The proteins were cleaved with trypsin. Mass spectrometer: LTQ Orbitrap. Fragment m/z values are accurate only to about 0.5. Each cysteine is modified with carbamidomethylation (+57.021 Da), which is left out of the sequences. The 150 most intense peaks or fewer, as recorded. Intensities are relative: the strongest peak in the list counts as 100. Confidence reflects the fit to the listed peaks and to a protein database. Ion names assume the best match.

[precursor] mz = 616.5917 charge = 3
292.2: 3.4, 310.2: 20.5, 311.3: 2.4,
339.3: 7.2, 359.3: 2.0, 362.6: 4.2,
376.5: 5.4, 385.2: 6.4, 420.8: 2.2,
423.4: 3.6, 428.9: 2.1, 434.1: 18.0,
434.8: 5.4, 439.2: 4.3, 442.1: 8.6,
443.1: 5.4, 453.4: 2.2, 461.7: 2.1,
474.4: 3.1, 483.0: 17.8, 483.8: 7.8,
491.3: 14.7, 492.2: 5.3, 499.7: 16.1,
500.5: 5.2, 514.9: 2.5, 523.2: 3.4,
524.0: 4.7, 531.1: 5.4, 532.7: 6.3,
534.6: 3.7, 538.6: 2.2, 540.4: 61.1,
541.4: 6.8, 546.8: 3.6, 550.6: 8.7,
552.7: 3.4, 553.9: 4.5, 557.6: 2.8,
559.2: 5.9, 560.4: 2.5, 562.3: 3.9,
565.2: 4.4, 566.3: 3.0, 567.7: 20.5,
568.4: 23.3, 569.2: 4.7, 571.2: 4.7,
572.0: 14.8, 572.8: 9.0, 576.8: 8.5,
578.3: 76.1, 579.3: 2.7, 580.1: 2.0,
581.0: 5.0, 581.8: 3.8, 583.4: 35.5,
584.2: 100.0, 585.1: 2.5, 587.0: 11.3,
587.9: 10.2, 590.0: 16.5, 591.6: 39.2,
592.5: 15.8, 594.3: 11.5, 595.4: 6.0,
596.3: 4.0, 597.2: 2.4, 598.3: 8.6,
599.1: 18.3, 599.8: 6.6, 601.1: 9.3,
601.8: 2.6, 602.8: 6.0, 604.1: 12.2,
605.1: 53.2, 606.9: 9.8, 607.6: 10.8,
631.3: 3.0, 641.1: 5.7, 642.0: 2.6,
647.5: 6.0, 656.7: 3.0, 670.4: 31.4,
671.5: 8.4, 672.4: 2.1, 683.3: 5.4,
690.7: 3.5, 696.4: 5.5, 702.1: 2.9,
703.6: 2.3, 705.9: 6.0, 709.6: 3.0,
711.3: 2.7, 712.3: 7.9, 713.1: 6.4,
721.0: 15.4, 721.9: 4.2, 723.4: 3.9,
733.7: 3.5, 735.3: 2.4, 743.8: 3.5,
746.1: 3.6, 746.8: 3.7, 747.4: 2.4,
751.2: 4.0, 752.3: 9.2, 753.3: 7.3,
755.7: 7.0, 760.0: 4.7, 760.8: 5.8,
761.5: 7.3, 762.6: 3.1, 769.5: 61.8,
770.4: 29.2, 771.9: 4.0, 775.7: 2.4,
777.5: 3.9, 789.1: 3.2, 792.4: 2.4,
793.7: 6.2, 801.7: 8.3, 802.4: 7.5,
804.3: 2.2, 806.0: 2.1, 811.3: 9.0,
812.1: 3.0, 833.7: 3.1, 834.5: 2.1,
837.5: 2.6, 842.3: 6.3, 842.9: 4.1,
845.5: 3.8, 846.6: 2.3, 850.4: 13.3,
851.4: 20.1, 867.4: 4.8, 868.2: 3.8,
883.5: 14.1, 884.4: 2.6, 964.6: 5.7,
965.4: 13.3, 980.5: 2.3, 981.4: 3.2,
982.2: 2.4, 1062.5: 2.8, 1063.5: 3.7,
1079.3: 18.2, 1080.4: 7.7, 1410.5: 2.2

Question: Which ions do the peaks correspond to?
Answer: 310.2 = y2 +YK | 439.2 = y3 +E | 568.4 = y4 +E | 683.3 = y5 +D | 850.4 = y6 +S[+79.9663] | 965.4 = y7 +D | 483.0 = y7++ | 1079.3 = y8 +N | 540.4 = y8++ | 590.0 = y9++ +V | 339.3 = b3 +KPI | 670.4 = b6 +SDE | 769.5 = b7 +V | 883.5 = b8 +N | 442.1 = b8++ | 499.7 = b9++ +D | 752.3 = y6-H3PO4 | 867.4 = y7-H3PO4 | 591.6 = b11-H3PO4++ | 721.0 = b13-H3PO4++ | 802.4 = b14-H3PO4++ | 851.4 = b14++ or y14-H2O++ | 584.2 = precursor-H3PO4+++ | 671.5 = b6 isotope | 770.4 = b7 isotope | 884.4 = b8 isotope

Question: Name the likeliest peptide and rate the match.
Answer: KPISDEVNDS[+79.9663]DEEYK, probability 99%